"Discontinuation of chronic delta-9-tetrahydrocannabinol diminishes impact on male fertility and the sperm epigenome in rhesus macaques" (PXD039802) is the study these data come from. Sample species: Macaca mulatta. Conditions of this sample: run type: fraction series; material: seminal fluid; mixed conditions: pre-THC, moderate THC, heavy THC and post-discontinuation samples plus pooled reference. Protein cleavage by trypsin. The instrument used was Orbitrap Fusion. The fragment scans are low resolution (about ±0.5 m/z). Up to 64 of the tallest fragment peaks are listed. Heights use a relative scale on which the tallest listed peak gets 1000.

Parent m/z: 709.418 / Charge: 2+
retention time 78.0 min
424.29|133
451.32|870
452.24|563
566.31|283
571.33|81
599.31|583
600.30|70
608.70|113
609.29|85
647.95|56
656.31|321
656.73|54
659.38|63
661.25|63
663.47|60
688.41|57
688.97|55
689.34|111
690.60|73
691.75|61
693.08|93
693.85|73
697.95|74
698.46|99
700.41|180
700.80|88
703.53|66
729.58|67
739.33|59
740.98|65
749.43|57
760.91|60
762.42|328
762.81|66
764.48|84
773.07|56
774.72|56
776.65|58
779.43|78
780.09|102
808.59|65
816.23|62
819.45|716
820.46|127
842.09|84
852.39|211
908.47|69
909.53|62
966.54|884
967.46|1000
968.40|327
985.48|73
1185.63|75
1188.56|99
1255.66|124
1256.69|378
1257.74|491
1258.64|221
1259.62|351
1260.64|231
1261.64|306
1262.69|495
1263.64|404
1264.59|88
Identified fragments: y1 (451.32), y2 (566.31), y4 (762.42), y5 (819.45), y6 (966.54), b2 (599.31), b3 (656.31), b5 (852.39), b6 (967.46), a1 (424.29), a2 (571.33), prec-H2O^2 (700.41), b2 M+1 (600.30), y5 M+1 (820.46), b6 M+1 (968.40)
Shortlist:
1. [+304.2071]-FFGPVDK[+304.2071] (very likely)
PTMs: a TMTpro tag on the N-terminus and a TMTpro tag on K7; Elemental formula: C56[13C]14H106N10[15N]4O16; Monoisotopic mass: 1416.8262 Da; Bonds covered: 5 of 6; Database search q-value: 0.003; Organism: Macaca mulatta; Order taken from the database: P4-V5